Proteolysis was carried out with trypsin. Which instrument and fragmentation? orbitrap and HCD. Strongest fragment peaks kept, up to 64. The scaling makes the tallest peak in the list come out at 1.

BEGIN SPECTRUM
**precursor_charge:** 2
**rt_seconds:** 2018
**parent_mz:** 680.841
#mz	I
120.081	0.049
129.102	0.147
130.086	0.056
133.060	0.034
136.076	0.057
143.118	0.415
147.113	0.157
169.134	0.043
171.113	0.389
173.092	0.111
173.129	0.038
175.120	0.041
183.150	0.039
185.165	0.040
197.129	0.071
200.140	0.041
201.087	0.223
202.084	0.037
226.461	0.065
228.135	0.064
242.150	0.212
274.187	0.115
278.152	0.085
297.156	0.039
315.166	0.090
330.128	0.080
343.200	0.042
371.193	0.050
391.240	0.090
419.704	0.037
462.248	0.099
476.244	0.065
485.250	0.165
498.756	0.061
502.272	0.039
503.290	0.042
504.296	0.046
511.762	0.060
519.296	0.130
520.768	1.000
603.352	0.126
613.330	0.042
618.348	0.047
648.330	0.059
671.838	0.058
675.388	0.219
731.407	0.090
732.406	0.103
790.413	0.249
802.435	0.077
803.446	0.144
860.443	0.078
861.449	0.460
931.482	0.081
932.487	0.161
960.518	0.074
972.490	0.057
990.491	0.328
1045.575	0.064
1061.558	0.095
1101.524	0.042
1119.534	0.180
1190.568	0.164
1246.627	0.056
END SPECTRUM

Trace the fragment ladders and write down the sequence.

Precursor neutral mass is 1359.667 Da (m/z 680.841, charge state 2+).

y ions in order from the C-terminus, measured from water plus a proton (19.018):
y1 147.113: +128.095 = K
y2 278.152: +131.039 = M
y3 391.240: +113.088 = L/I
y4 519.296: +128.056 = Q
y? 675.388: +156.092 = possibly R, or G + V
y? 790.413: +115.025 = D
y? 861.449: +71.036 = A
y? 990.491: +129.042 = E
y? 1119.534: +129.043 = E
y? 1190.568: +71.034 = A
From the end of the y ladder to the whole peptide (MH+): 170.11 = possibly A + V, or G + L/I

b series, read from the N-terminus, starting from a proton (1.007):
b2 171.113: +170.106 = possibly A + V, or G + L/I
b3 242.150: +71.037 = A
b4 371.193: +129.043 = E

Putting the steps together: {170.106}AEEAD{156.092}QLMK. This is not a full sequence. Mass does not tell L from I, so L stands for either.

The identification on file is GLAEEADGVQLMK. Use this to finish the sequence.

The gap of 170.106 is GL, calculated 170.106.
The gap of 156.092 is GV, calculated 156.090.
Whole peptide: calculated 1359.670 Da, measured 1359.667.

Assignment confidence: very strong
What each peak is: 129.102 -> y1-H2O, 130.086 -> y1-NH3, 143.118 -> a2, 147.113 -> y1, 171.113 -> b2, 173.092 -> int. AE-CO, 200.140 -> int. VQ-CO, 201.087 -> int. AE, 228.135 -> int. VQ, 242.150 -> b3, 278.152 -> y2, 330.128 -> int. AEE, 343.200 -> a4, 371.193 -> b4, 391.240 -> y3, 502.272 -> y4-NH3, 519.296 -> y4, 671.838 -> p-H2O++, 675.388 -> y6, 790.413 -> y7, 861.449 -> y8, 972.490 -> y9-H2O, 990.491 -> y9, 1101.524 -> y10-H2O, 1119.534 -> y10, 1190.568 -> y11